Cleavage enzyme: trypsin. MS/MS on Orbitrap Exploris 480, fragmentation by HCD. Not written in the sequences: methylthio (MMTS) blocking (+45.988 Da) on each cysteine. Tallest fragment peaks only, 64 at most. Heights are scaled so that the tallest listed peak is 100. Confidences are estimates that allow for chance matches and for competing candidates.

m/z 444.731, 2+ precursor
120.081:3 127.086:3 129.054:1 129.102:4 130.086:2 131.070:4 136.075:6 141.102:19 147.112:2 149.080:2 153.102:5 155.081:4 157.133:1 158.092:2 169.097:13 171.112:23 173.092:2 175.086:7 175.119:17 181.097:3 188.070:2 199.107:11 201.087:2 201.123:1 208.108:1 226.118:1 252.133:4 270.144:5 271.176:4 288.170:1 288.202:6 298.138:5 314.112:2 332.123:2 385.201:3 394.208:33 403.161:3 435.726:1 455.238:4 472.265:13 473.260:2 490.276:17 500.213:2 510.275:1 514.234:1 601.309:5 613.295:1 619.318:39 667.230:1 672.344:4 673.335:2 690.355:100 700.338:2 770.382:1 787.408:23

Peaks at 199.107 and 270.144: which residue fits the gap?
Delta = 71.037; match: alanine (A) (residue mass 71.037).

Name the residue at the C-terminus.
R, arginine.

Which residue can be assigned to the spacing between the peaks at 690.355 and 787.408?
The gap amounts to 97.053; the matching residue is proline (P) at residue mass 97.053.

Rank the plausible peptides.
TPAEW(ox)LR (90%)

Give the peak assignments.
175.119 y1+, 288.202 y2+, 490.276 y3+, 619.318 y4+, 690.355 y5+, 787.408 y6+, 394.208 y6++, 199.107 b2+, 270.144 b3+, 158.092 y1-NH3+, 271.176 y2-NH3+, 472.265 y3-H2O+, 601.309 y4-H2O+, 672.344 y5-H2O+, 673.335 y5-NH3+, 770.382 y6-NH3+, 385.201 y6-H2O++, 181.097 b2-H2O+, 252.133 b3-H2O+, 171.112 a2+, 435.726 parent-H2O++, 141.102 int. PA-CO, 169.097 int. PA, 173.092 int. AE-CO, 201.087 int. AE, 298.138 int. PAE, 314.112 int. EW(ox)-H2O, 332.123 int. EW(ox), 403.161 int. AEW(ox), 500.213 int. PAEW(ox), 613.295 int. PAEW(ox)L